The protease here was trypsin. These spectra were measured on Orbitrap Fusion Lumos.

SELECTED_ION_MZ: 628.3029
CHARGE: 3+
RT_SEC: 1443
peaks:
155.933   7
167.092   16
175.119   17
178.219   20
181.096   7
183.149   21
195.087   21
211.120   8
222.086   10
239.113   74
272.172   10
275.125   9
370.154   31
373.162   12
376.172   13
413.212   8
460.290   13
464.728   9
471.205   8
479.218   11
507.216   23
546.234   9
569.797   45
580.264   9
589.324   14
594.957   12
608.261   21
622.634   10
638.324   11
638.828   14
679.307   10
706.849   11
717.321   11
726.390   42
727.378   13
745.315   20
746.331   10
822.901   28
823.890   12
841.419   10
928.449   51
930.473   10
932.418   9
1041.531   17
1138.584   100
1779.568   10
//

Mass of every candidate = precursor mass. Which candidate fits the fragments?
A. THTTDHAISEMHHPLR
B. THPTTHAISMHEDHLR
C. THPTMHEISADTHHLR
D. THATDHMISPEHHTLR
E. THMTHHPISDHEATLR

E - THMTHHPISDHEATLR.

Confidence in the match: confident, 99%
Assigned peaks:
ion	m/z
y1 +R	175.119
y4 +ATL	460.290
y5 +E	589.324
y6 +H	726.390
y7 +D	841.419
y8 +S	928.449
y8(2+)	464.728
y9 +I	1041.531
y10 +P	1138.584
y10(2+)	569.797
y11(2+) +H	638.324
y12(2+) +H	706.849
y14(2+) +MT	822.901
b2 +TH	239.113
b3 +M	370.154
b4 +T	471.205
b5 +H	608.261
b6 +H	745.315
b6(2+)	373.162
a2	211.120
a5	580.264
a6	717.321
p-17(3+)	622.634
int(HH)	275.125
int(THH)	376.172
int(HMTH)	507.216
int(PISDHE)	679.307
y11(2+) 13C	638.828